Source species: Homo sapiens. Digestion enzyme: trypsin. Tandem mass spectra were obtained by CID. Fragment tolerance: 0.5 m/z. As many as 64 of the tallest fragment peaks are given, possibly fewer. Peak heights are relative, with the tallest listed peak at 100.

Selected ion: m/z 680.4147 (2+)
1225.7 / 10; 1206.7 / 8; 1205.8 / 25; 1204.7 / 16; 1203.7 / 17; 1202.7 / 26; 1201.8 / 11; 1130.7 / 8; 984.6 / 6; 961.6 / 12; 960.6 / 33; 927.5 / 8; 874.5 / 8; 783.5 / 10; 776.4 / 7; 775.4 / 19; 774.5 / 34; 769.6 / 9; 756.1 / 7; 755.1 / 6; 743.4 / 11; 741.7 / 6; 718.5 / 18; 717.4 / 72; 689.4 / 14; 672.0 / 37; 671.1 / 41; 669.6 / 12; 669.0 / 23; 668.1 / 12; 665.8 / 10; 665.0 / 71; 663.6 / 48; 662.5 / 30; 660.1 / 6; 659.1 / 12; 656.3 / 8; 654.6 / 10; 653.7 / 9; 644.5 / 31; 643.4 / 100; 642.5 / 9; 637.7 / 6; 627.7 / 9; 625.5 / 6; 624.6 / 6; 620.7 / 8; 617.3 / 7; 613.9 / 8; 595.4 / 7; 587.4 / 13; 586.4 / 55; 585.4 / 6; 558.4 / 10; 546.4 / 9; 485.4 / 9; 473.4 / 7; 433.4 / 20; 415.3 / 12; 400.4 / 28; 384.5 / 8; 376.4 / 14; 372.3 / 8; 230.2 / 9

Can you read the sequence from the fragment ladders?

The precursor ion at m/z 680.4147 carries charge 2+, so its neutral mass is 1358.815 Da.

The y ladder begins at 19.018 (water plus a proton) and is read from the C-terminus:
y1 376.4: +357.4 = K(+229.16)
y2 433.4: +57.0 = G
y3 546.4: +113.0 = L/I
y4 643.4: +97.0 = P
y5 774.5: +131.1 = M
y6 960.6: +186.1 = W
Delta mass, final y ion to intact peptide (MH+): 399.2 = a gap that could be A + V, or G + L/I, after taking off the terminal +229.16

b-ion ladder, read starting at the N-terminus, from a single proton (1.007):
b2 400.4: +399.4 = a gap that could be A + V, or G + L/I, after taking off the terminal +229.16
b3 586.4: +186.0 = W
b4 717.4: +131.0 = M
b6 927.5: +210.1 = a gap that could be L/I + P
b7 984.6: +57.1 = G
Last b ion to whole peptide (MH+, less water): 357.2 = K(+229.16)

These steps get as far as <399.4>WMPLGK[TMT6plex], leaving the gaps open. L is written for L/I.

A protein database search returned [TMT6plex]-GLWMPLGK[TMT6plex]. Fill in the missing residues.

- [TMT6plex]-GL: calculated 399.268, observed 399.4
Its calculated mass is 1358.815 Da, and the precursor gives 1358.815.

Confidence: almost certain
Annotated peaks:
mz,ion
376.4,y1
433.4,y2
546.4,y3
643.4,y4
774.5,y5
960.6,y6
400.4,b2
586.4,b3
717.4,b4
927.5,b6
984.6,b7
415.3,y2-H2O
625.5,y4-H2O
372.3,a2
558.4,a3
671.1,precursor-H2O^2+
587.4,b3 13C
644.5,y4 13C
718.5,b4 13C
775.4,y5 13C
961.6,y6 13C